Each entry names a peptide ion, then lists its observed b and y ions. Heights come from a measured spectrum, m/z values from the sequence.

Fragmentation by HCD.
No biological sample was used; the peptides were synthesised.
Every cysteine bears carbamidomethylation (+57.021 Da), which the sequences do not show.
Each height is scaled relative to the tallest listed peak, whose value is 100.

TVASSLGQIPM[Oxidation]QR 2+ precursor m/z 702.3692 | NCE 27
mass 175.119; i 3.0; label y1
mass 201.123; i 28.0; label b2
mass 272.160; i 12.0; label b3
mass 303.178; i 3.0; label y2
mass 359.193; i 6.0; label b4
mass 446.225; i 3.0; label b5
mass 450.213; i 2.0; label y3
mass 479.761; i 2.0; label y8++
mass 523.277; i 11.0; label y9++
mass 547.266; i 100.0; label y4
mass 559.309; i 5.0; label b6
mass 566.793; i 2.0; label y10++
mass 602.311; i 5.0; label y11++
mass 616.330; i 2.0; label b7
mass 660.350; i 21.0; label y5
mass 744.389; i 7.0; label b8
mass 788.408; i 12.0; label y6
mass 845.430; i 56.0; label y7
mass 857.473; i 10.0; label b9
mass 958.514; i 14.0; label y8
mass 1045.546; i 11.0; label y9
mass 1132.578; i 11.0; label y10
mass 1203.615; i 15.0; label y11

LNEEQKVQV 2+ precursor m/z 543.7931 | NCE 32
mass 118.086; i 12.0; label y1
mass 228.134; i 100.0; label b2
mass 246.145; i 15.0; label y2
mass 345.213; i 4.0; label y3
mass 357.177; i 13.0; label b3
mass 473.308; i 24.0; label y4
mass 486.219; i 6.0; label b4
mass 601.367; i 27.0; label y5
mass 730.409; i 21.0; label y6
mass 742.373; i 16.0; label b6
mass 841.441; i 34.0; label b7
mass 859.452; i 30.0; label y7
mass 969.500; i 6.0; label b8
mass 973.495; i 18.0; label y8

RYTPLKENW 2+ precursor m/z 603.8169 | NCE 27
mass 205.097; i 23.0; label y1
mass 259.640; i 1.0; label b4++
mass 319.140; i 48.0; label y2
mass 380.229; i 2.0; label b6++
mass 421.219; i 53.0; label b3
mass 444.751; i 31.0; label b7++
mass 448.183; i 12.0; label y3
mass 501.772; i 99.0; label b8++
mass 576.278; i 22.0; label y4
mass 631.356; i 100.0; label b5
mass 689.362; i 1.0; label y5
mass 759.451; i 64.0; label b6
mass 786.414; i 12.0; label y6
mass 887.462; i 1.0; label y7
mass 888.494; i 50.0; label b7
mass 1002.537; i 7.0; label b8
mass 1050.526; i 2.0; label y8

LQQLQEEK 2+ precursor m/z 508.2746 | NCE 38
mass 147.113; i 52.0; label y1
mass 242.150; i 100.0; label b2
mass 276.155; i 35.0; label y2
mass 370.208; i 30.0; label b3
mass 405.198; i 29.0; label y3
mass 533.257; i 35.0; label y4
mass 646.341; i 57.0; label y5
mass 774.399; i 64.0; label y6
mass 902.458; i 16.0; label y7

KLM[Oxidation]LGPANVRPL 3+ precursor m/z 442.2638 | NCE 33
mass 132.102; i 4.0; label y1
mass 195.114; i 5.0; label b3++
mass 229.155; i 18.0; label y2
mass 242.186; i 2.0; label b2
mass 242.666; i 1.0; label y4++
mass 251.657; i 2.0; label b4++
mass 280.167; i 26.0; label b5++
mass 328.694; i 2.0; label b6++
mass 383.732; i 12.0; label y7++
mass 385.256; i 32.0; label y3
mass 389.222; i 33.0; label b3
mass 484.324; i 36.0; label y4
mass 502.306; i 14.0; label b4
mass 542.303; i 4.0; label y10++
mass 548.818; i 2.0; label b10++
mass 559.327; i 100.0; label b5
mass 598.367; i 79.0; label y5
mass 669.404; i 33.0; label y6
mass 727.417; i 7.0; label b7
mass 766.457; i 8.0; label y7
mass 823.478; i 1.0; label y8
mass 841.460; i 4.0; label b8

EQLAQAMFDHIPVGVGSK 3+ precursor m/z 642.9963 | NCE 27
mass 147.113; i 7.0; label y1
mass 258.108; i 19.0; label b2
mass 291.166; i 6.0; label y3
mass 322.192; i 5.0; label y7++
mass 447.256; i 9.0; label y5
mass 578.311; i 9.0; label y11++
mass 643.377; i 100.0; label y7
mass 643.832; i 29.0; label y12++
mass 679.350; i 61.0; label y13++
mass 743.380; i 36.0; label y14++
mass 756.461; i 8.0; label y8
mass 778.898; i 87.0; label y15++
mass 835.440; i 61.0; label y16++
mass 893.520; i 5.0; label y9
mass 1008.547; i 7.0; label y10
mass 1286.656; i 4.0; label y12

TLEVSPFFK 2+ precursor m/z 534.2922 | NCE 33
mass 147.113; i 41.0; label y1
mass 215.139; i 50.0; label b2
mass 269.655; i 2.0; label y4++
mass 294.181; i 22.0; label y2
mass 344.182; i 11.0; label b3
mass 441.250; i 7.0; label y3
mass 538.302; i 61.0; label y4
mass 625.334; i 42.0; label y5
mass 724.403; i 40.0; label y6
mass 853.445; i 100.0; label y7
mass 966.529; i 4.0; label y8

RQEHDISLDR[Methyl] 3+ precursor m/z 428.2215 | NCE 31
mass 189.135; i 26.0; label y1
mass 276.138; i 36.0; label b4++
mass 285.167; i 6.0; label b2
mass 304.162; i 5.0; label y2
mass 333.651; i 100.0; label b5++
mass 390.193; i 4.0; label b6++
mass 414.210; i 33.0; label b3
mass 417.246; i 13.0; label y3
mass 433.709; i 3.0; label b7++
mass 435.227; i 3.0; label y7++
mass 504.278; i 70.0; label y4
mass 547.765; i 1.0; label b9++
mass 551.268; i 10.0; label b4
mass 617.362; i 30.0; label y5
mass 666.295; i 26.0; label b5
mass 732.389; i 22.0; label y6

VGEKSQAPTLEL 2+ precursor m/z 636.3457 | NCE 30
mass 132.102; i 16.1; label y1
mass 157.097; i 9.7; label b2
mass 261.145; i 22.6; label y2
mass 286.140; i 8.1; label b3
mass 315.166; i 3.2; label b6++
mass 350.685; i 4.8; label b7++
mass 374.229; i 11.3; label y3
mass 399.211; i 11.3; label b8++
mass 414.235; i 8.1; label b4
mass 449.735; i 33.9; label b9++
mass 475.276; i 3.2; label y4
mass 501.267; i 4.8; label b5
mass 506.277; i 16.1; label b10++
mass 570.798; i 14.5; label b11++
mass 572.329; i 41.9; label y5
mass 629.325; i 19.4; label b6
mass 643.366; i 9.7; label y6
mass 700.362; i 100.0; label b7
mass 797.415; i 4.8; label b8
mass 898.463; i 62.9; label b9
mass 986.552; i 4.8; label y9
mass 1011.547; i 50.0; label b10
mass 1115.594; i 1.6; label y10
mass 1140.589; i 11.3; label b11
mass 1172.616; i 4.8; label y11

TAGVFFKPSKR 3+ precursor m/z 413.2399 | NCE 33
mass 173.092; i 23.0; label b2
mass 175.119; i 23.0; label y1
mass 230.114; i 8.0; label b3
mass 244.153; i 5.0; label y4++
mass 303.214; i 2.0; label y2
mass 308.200; i 10.0; label y5++
mass 329.182; i 1.0; label b4
mass 381.735; i 6.0; label y6++
mass 390.246; i 5.0; label y3
mass 455.269; i 31.0; label y7++
mass 487.299; i 100.0; label y4
mass 504.803; i 5.0; label y8++
mass 533.314; i 26.0; label y9++
mass 568.832; i 12.0; label y10++
mass 615.394; i 34.0; label y5
mass 762.462; i 30.0; label y6
mass 909.531; i 17.0; label y7

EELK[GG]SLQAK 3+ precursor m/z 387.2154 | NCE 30
mass 147.113; i 29.0; label y1
mass 218.150; i 37.0; label y2
mass 259.092; i 14.0; label b2
mass 273.666; i 3.0; label y5++
mass 346.208; i 32.0; label y3
mass 394.735; i 9.0; label y6++
mass 451.277; i 8.0; label y7++
mass 459.293; i 26.0; label y4
mass 546.325; i 100.0; label y5
mass 788.462; i 6.0; label y6

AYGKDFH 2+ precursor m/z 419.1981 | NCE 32
mass 156.077; i 83.0; label y1
mass 235.108; i 13.0; label b2
mass 273.637; i 2.0; label y4++
mass 292.129; i 2.0; label b3
mass 302.148; i 16.0; label y5++
mass 303.145; i 52.0; label y2
mass 383.680; i 34.0; label y6++
mass 418.172; i 33.0; label y3
mass 420.224; i 10.0; label b4
mass 535.251; i 5.0; label b5
mass 546.267; i 10.0; label y4
mass 603.289; i 100.0; label y5
mass 766.352; i 12.0; label y6

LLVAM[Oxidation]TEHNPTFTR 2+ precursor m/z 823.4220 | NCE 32
mass 175.119; i 14.0; label y1
mass 227.175; i 100.0; label b2
mass 276.167; i 11.0; label y2
mass 326.244; i 28.0; label b3
mass 397.281; i 12.0; label b4
mass 423.235; i 10.0; label y3
mass 436.722; i 6.0; label y7++
mass 501.244; i 2.0; label y8++
mass 524.283; i 5.0; label y4
mass 544.316; i 3.0; label b5
mass 551.767; i 12.0; label y9++
mass 621.336; i 90.0; label y5
mass 625.285; i 20.0; label y10++
mass 660.804; i 62.0; label y11++
mass 710.338; i 49.0; label y12++
mass 735.378; i 66.0; label y6
mass 766.880; i 16.0; label y13++
mass 774.407; i 3.0; label b7
mass 872.437; i 68.0; label y7
mass 911.466; i 7.0; label b8
mass 1001.480; i 35.0; label y8
mass 1025.508; i 16.0; label b9
mass 1102.528; i 60.0; label y9
mass 1249.563; i 17.0; label y10
mass 1320.600; i 29.0; label y11
mass 1370.677; i 2.0; label b12
mass 1419.669; i 10.0; label y12

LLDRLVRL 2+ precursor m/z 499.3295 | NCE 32
mass 132.102; i 1.0; label y1
mass 387.271; i 5.0; label y3
mass 433.782; i 6.0; label b7++
mass 442.787; i 100.0; label y7++
mass 498.303; i 23.0; label b4
mass 500.355; i 16.0; label y4
mass 611.388; i 8.0; label b5
mass 710.456; i 7.0; label b6